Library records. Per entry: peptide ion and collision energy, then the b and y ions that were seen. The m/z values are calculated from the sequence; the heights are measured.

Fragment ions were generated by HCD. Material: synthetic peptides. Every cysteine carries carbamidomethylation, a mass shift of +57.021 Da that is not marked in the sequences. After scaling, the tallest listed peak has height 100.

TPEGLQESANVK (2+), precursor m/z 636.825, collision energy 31
147.113	81	y1
199.108	63	b2
246.181	10	y2
328.150	22	b3
360.224	15	y3
385.172	24	b4
388.201	2	y7^2
431.261	4	y4
498.256	10	b5
518.293	25	y5
537.775	2	y10^2
586.301	100	y11^2
626.314	10	b6
647.336	34	y6
755.357	9	b7
775.394	16	y7
842.389	3	b8
888.479	11	y8
913.426	1	b9
945.500	39	y9
1027.469	3	b10
1074.543	36	y10
1126.537	4	b11
1171.595	2	y11

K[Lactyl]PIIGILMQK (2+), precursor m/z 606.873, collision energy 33
147.113	20	y1
275.171	20	y2
298.176	39	b2
406.212	31	y3
411.260	100	b3
506.815	25	y9^2
519.296	33	y4
524.344	17	b4
581.366	9	b5
632.380	8	y5
689.401	86	y6
694.450	21	b6
802.486	95	y7
807.534	18	b7
915.570	49	y8
938.574	5	b8
1012.622	72	y9
1066.633	2	b9

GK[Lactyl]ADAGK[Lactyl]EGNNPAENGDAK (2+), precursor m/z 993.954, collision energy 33
147.113	34	y1
218.150	44	y2
258.145	80	b2
329.182	51	b3
390.198	23	y4
444.209	15	b4
504.241	51	y5
515.246	20	b5
801.374	100	y8
915.417	36	y9
1086.481	45	y11
1215.524	19	y12

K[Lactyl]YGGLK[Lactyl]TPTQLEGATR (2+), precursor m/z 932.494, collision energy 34
175.119	100	y1
276.167	52	y2
364.187	29	b2
404.225	27	y4
421.208	23	b3
646.352	31	y6
972.511	69	y9
1073.559	30	y10
1273.675	17	y11

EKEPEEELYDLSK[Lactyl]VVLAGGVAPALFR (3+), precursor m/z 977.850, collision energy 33
175.119	9	y1
258.145	3	b2
302.184	1	y5^2
322.187	3	y2
337.703	1	y6^2
387.187	6	b3
435.271	2	y3
484.240	1	b4
492.730	1	b8^2
506.309	1	y4
603.361	23	y5
613.283	2	b5
631.775	1	b10^2
674.398	23	y6
688.317	1	b11^2
731.833	1	b12^2
742.325	4	b6
773.467	10	y7
830.488	28	y8
831.891	3	b13^2
871.368	4	b7
881.425	2	b14^2
887.510	100	y9
930.959	1	b15^2
958.547	62	y10
984.452	4	b8
1051.531	1	b18^2
1071.631	38	y11
1147.515	3	b9
1170.699	20	y12
1262.542	6	b10
1269.768	6	y13
1375.626	6	b11
1462.658	7	b12
1469.884	1	y14
1556.916	1	y15
1662.775	2	b13
1761.843	1	b14
1860.911	1	b15

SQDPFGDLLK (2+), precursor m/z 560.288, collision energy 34
147.113	15	y1
216.098	46	b2
260.197	9	y2
331.125	22	b3
373.281	9	y3
395.229	14	y7^2
488.308	4	y4
545.329	15	y5
692.398	16	y6
789.451	100	y7
904.477	40	y8

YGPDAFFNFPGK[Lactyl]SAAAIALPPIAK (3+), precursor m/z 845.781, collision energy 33
147.113	6	y1
218.150	5	y2
331.234	2	y3
428.287	8	y4
433.172	3	b4
504.209	5	b5
525.340	100	y5
638.424	16	y6
651.277	8	b6
707.327	6	b12^2
709.461	23	y7
798.346	4	b7
822.545	14	y8
893.582	11	y9
912.389	4	b8
949.460	3	b18^2
964.619	5	y10
1059.457	15	b9
1103.054	4	b21^2
1122.688	3	y12
1213.531	5	b11
1713.791	2	b16

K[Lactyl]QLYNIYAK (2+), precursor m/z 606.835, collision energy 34
147.113	40	y1
218.150	100	y2
329.182	58	b2
381.213	40	y3
442.266	16	b3
494.297	11	y4
498.263	3	b7^2
605.329	4	b4
608.340	17	y5
719.372	10	b5
771.404	35	y6
832.456	9	b6
884.488	70	y7
995.520	20	b7
1012.546	17	y8

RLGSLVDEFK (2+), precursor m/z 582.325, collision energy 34
147.113	54	y1
294.181	52	y2
414.246	5	b4
423.224	9	y3
527.330	17	b5
538.251	6	y4
626.398	21	b6
637.319	2	y5
741.425	100	b7
870.468	100	b8
1017.536	29	b9